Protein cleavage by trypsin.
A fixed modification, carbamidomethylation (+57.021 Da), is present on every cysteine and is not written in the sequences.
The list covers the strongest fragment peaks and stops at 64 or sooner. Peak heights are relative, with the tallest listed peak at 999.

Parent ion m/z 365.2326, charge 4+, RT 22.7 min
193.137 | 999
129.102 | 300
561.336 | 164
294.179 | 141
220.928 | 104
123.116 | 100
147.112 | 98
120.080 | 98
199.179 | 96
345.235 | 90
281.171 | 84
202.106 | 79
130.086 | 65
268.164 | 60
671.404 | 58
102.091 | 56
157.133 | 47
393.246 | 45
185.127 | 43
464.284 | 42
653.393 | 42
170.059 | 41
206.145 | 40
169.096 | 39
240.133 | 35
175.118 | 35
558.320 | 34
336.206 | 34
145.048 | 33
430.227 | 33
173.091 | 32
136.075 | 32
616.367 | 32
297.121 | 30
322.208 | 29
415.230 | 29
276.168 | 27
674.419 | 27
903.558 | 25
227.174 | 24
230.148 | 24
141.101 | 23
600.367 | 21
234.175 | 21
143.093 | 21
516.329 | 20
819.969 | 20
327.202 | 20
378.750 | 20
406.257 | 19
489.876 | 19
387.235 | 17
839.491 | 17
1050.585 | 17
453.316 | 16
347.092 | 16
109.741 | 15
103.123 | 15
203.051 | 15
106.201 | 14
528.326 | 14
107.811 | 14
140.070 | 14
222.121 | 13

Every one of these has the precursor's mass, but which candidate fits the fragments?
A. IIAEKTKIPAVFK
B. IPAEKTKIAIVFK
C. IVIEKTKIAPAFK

Choose A, IIAEKTKIPAVFK. The b and y ion matches total 11 for A, 3 for B and 2 for C.

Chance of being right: 0.99
Peaks accounted for: 129.102: y1-H2O, 561.336: y5, 294.179: y2, 147.112: y1, 120.080: imm F, 199.179: a2, 281.171: y5 2+, 130.086: y1-NH3, 268.164: PAV internal, 393.246: y3, 464.284: y4, 430.227: AEKT internal, 616.367: y11 2+, 415.230: PAVF internal, 276.168: y2-H2O, 674.419: y6, 903.558: y8, 227.174: b2, 516.329: y9 2+